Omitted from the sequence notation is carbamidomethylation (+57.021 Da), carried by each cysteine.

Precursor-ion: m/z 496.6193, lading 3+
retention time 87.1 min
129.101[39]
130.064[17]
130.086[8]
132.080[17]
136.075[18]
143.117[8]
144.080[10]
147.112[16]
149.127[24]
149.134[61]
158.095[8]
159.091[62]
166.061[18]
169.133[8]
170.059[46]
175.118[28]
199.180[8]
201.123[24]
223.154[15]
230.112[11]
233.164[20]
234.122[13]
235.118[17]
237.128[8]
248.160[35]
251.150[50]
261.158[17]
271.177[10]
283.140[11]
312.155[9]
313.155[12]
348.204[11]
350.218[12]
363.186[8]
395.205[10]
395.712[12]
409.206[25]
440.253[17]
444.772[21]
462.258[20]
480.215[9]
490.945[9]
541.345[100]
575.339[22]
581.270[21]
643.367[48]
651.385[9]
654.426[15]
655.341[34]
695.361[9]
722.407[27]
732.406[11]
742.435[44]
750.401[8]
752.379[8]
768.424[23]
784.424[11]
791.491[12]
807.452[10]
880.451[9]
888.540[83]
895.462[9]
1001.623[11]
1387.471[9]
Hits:
1. WATQLPHIPVAVR, probability 0.99
Modifications: none
Chemical formula: C70H110N20O16
Calculated mass: 1486.8409 Da
Precursor mass error: -3.2 ppm
Bond coverage: 7 of 12
Taxon: Homo sapiens
Precursor neutral mass: 1486.836 Da
Explained peaks:
- 158.10: y1-NH3
- 159.09: Imm-W
- 175.12: y1
- 271.18: y5(2+)
- 348.20: internal LPH
- 409.21: b7-NH3(2+)
- 444.77: y8(2+)
- 490.95: precursor-NH3(3+)
- 541.35: y5
- 651.39: y12(2+)
- 654.43: y6
- 791.49: y7
- 888.54: y8
- 1001.62: y9

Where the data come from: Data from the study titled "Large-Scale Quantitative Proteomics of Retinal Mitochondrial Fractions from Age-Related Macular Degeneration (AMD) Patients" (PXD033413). Species: Homo sapiens. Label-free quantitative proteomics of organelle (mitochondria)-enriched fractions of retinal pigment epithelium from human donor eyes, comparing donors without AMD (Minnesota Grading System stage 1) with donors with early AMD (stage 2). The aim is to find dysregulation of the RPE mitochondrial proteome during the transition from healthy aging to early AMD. Conditions of this sample: material: retinal pigment epithelium, organelle-enriched fraction; clinical group: early AMD (Minnesota Grading System stage 2). Peptides were produced with trypsin as the protease. Spectrometer: Orbitrap Fusion Lumos.